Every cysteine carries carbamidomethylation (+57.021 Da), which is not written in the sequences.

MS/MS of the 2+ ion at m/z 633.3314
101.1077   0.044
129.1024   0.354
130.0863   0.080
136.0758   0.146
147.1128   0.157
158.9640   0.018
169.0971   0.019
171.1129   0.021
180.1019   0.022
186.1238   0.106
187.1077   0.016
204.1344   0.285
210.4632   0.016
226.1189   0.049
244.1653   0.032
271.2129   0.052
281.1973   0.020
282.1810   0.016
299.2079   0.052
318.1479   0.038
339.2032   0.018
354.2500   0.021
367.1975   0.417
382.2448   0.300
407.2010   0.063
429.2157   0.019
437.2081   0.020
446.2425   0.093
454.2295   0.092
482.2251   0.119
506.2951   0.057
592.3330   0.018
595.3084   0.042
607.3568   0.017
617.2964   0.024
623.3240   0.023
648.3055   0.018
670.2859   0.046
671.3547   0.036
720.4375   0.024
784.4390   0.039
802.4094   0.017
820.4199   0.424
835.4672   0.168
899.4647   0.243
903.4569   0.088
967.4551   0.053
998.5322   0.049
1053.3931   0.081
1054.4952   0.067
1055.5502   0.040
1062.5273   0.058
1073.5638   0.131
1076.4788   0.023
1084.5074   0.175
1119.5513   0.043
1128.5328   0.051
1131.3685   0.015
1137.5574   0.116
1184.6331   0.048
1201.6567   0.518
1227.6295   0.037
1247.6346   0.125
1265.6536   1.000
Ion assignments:
| m/z | ion |
|---|---|
| 101.1077 | a1 |
| 129.1024 | y1-H2O |
| 130.0863 | y1-NH3 |
| 136.0758 | Y immonium |
| 147.1128 | y1 |
| 169.0971 | b2-NH3 |
| 171.1129 | internal-GI |
| 186.1238 | b2 |
| 187.1077 | y2-NH3 |
| 204.1344 | y2 |
| 226.1189 | internal-PQ |
| 271.2129 | a3 |
| 281.1973 | b3-H2O |
| 282.1810 | b3-NH3 |
| 299.2079 | b3 |
| 318.1479 | internal-GIM[Oxidation] |
| 339.2032 | internal-PQI |
| 367.1975 | y3 |
| 382.2448 | b4-CH4SO |
| 429.2157 | b4-NH3 |
| 446.2425 | b4 |
| 454.2295 | internal-PQID |
| 482.2251 | y4 |
| 595.3084 | y5 |
| 607.3568 | b6-CH4SO |
| 617.2964 | internal-PQIDY |
| 671.3547 | b6 |
| 720.4375 | b7-CH4SO |
| 784.4390 | b7 |
| 802.4094 | y7-H2O |
| 820.4199 | y7 |
| 835.4672 | b8-CH4SO |
| 899.4647 | b8 |
| 903.4569 | y8-CH4SO |
| 967.4551 | y8 |
| 998.5322 | b9-CH4SO |
| 1055.5502 | b10-CH4SO |
| 1062.5273 | b9 |
| 1073.5638 | y10-CH4SO |
| 1119.5513 | b10 |
| 1137.5574 | y10 |
| 1265.6536 | precursor |
Best match: KGIM[Oxidation]PQIDYGK [99%]
Mods: oxidation on M4; Calculated monoisotopic mass: 1264.6486 Da; Mass error: -0.2 ppm; Bonds covered: 9 of 10; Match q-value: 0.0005; From protein: NADH-quinone oxidoreductase subunit I (nuoI, A0A2K5AP95); Protein positions: 94-104; Protein's organism: Candidatus Nitrosocaldus; Measured neutral mass: 1264.648 Da; Order not fixed by the main ion series: P5-Q6

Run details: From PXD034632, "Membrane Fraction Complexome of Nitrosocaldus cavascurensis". The specimen is from Candidatus Nitrosocaldus cavascurensis. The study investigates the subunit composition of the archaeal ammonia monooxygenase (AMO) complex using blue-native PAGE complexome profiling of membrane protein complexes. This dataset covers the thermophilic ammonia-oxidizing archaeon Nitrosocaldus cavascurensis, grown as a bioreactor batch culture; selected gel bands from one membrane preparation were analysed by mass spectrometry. Digestion of the proteins employed trypsin. The data come from Q Exactive HF. Charge deconvolution was applied to those fragments whose charge was readable.